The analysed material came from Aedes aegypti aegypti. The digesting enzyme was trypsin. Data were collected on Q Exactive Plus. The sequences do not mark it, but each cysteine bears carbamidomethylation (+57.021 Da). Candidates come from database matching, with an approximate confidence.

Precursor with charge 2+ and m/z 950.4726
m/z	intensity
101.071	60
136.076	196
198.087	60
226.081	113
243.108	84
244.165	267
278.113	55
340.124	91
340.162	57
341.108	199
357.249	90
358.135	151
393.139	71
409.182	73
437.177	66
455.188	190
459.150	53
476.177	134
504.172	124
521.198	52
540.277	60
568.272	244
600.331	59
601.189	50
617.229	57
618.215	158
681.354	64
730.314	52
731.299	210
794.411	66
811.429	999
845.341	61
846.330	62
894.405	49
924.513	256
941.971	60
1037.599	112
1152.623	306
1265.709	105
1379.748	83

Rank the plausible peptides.
- QNDYNIDIIPNGADLPK [almost certain]

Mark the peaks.
101.07 a1, 136.08 immonium Y, 226.08 b2-NH3, 243.11 b2, 244.17 y2, 278.11 int(YN), 340.12 b3-H2O, 340.16 int(PNGA), 341.11 b3-NH3, 357.25 y3, 358.14 b3, 393.14 int(NDY), 455.19 int(PNGAD), 504.17 b4-NH3, 521.20 b4, 568.27 int(PNGADL), 600.33 y6, 617.23 b5-H2O, 618.22 b5-NH3, 730.31 b6-H2O, 731.30 b6-NH3, 811.43 y8, 845.34 b7-H2O, 846.33 b7-NH3, 924.51 y9, 1037.60 y10, 1152.62 y11, 1265.71 y12, 1379.75 y13

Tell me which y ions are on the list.
y2, y3, y6, y8, y9, y10, y11, y12 and y13.

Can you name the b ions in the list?
b2, b3 and b4.

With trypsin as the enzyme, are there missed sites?
Missed cleavages: none.

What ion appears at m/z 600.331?
Identity of m/z 600.331: y6 - the last 6 residues (GADLPK), charge 1+.